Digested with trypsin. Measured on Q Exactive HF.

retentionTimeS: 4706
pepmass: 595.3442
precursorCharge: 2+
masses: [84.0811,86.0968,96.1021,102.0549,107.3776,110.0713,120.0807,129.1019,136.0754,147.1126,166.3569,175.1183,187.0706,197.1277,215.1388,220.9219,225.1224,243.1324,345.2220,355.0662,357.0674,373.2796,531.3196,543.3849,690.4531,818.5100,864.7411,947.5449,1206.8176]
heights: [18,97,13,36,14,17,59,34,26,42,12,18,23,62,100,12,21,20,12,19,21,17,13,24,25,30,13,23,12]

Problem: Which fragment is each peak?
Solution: y1 = 147.1126 | y3 = 373.2796 | y5 = 543.3849 | y6 = 690.4531 | y8 = 818.5100 | y9 = 947.5449 | b2 = 243.1324 | y1-H2O = 129.1019 | b2-H2O = 225.1224 | a1 = 102.0549 | a2 = 215.1388 | internal-EG = 187.0706 | imm(K-NH3) = 84.0811 | imm(L/I) = 86.0968 | imm(F) = 120.0807

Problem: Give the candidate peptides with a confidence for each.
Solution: ELEGAFGLLIK
Certainty: 99%
Also possible: nothing close